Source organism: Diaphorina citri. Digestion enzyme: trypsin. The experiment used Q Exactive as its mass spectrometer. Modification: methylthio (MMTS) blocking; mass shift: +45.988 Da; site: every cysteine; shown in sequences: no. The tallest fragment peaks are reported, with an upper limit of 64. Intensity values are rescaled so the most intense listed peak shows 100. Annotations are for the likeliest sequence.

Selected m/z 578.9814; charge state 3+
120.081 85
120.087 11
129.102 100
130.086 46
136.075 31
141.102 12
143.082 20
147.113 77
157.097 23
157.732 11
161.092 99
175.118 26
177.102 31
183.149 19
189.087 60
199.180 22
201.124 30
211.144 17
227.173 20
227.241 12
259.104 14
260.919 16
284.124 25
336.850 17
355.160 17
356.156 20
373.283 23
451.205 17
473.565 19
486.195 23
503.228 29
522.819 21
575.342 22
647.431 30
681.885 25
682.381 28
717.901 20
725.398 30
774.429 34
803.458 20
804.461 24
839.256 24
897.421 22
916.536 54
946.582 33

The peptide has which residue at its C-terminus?
It is lysine (K).

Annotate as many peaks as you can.
147.113 is y1, 373.283 is y3, 575.342 is y5, 803.458 is y7, 916.536 is y8, 522.819 is y9^2, 681.885 is y12^2, 725.398 is y13^2, 189.087 is b2, 129.102 is y1-H2O, 130.086 is y1-NH3, 355.160 is b4-H2O, 161.092 is a2, 199.180 is int(LL-CO), 201.124 is int(LS), 227.173 is int(LL), 259.104 is int(SGN), 356.156 is int(PSGN), 503.228 is int(PSGNF), 120.081 is F immonium, 682.381 is y12^2 iso1

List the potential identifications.
1. TSPSGNFKLDLSDLLK [99%]

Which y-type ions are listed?
y1, y3, y5, y7, y8, y9, y12 and y13.